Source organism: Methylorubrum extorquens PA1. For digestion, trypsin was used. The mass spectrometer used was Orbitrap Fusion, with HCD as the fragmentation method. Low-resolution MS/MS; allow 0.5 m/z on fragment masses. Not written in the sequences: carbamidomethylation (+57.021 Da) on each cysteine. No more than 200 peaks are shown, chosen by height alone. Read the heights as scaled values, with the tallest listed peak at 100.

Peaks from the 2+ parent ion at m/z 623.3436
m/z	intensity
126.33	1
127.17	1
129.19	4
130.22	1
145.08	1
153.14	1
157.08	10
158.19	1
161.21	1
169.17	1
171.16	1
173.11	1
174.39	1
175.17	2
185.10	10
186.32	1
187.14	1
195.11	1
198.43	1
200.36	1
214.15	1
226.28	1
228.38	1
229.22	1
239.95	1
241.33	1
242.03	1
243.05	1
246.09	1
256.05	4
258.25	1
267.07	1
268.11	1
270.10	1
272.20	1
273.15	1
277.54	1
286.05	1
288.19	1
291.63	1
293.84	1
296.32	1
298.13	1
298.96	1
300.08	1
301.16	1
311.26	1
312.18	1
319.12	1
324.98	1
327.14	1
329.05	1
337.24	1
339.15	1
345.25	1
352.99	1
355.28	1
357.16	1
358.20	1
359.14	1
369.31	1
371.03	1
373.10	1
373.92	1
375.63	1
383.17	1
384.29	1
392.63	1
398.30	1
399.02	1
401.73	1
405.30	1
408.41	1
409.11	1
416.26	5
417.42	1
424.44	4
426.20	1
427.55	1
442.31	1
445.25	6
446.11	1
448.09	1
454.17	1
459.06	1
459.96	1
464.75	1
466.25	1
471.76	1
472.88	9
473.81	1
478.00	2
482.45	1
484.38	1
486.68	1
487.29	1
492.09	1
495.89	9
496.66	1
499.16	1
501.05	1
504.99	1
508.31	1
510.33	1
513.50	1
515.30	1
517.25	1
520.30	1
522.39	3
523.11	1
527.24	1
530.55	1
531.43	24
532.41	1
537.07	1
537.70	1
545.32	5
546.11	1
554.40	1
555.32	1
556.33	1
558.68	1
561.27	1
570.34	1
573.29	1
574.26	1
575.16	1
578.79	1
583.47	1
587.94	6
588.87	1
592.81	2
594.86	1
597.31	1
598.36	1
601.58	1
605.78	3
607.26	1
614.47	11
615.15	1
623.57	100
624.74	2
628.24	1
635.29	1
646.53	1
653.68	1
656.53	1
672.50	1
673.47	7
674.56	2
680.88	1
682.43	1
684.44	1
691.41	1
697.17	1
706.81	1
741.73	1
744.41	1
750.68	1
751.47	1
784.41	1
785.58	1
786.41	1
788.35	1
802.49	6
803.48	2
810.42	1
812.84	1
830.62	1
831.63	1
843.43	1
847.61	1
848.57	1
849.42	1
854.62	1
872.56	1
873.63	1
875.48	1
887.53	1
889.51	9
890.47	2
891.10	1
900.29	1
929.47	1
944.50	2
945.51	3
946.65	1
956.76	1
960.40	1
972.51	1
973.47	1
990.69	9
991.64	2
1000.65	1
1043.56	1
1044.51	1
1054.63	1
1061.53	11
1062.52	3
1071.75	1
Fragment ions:
m/z 175.17: y1 +R
m/z 246.09: y2 +A
m/z 416.26: y4 +GL
m/z 545.32: y5 +E
m/z 673.47: y6 +K
m/z 802.49: y7 +E
m/z 889.51: y8 +S
m/z 445.25: y8(2+)
m/z 990.69: y9 +T
m/z 495.89: y9(2+)
m/z 1061.53: y10 +A
m/z 531.43: y10(2+)
m/z 587.94: y11(2+) +L
m/z 185.10: b2 +AL
m/z 256.05: b3 +A
m/z 357.16: b4 +T
m/z 573.29: b6 +SE
m/z 887.53: b9 +KEG
m/z 398.30: y4-H2O
m/z 1044.51: y10-NH3
m/z 522.39: y10-H2O(2+)
m/z 426.20: b5-H2O
m/z 157.08: a2
m/z 614.47: precursor-H2O(2+)
m/z 358.20: b4+i
m/z 417.42: y4+i
m/z 674.56: y6+i
m/z 803.48: y7+i
m/z 890.47: y8+i
m/z 991.64: y9+i
m/z 1062.52: y10+i
Putative peptide: ALATSEKEGLAR
Est. probability: 0.99
Modifications: none | Elemental formula: C52H92N16O19 | Monoisotopic mass: 1244.6725 Da | Backbone bonds with an ion: 11 of 11 | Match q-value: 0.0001 | Order not fixed by the main ion series: none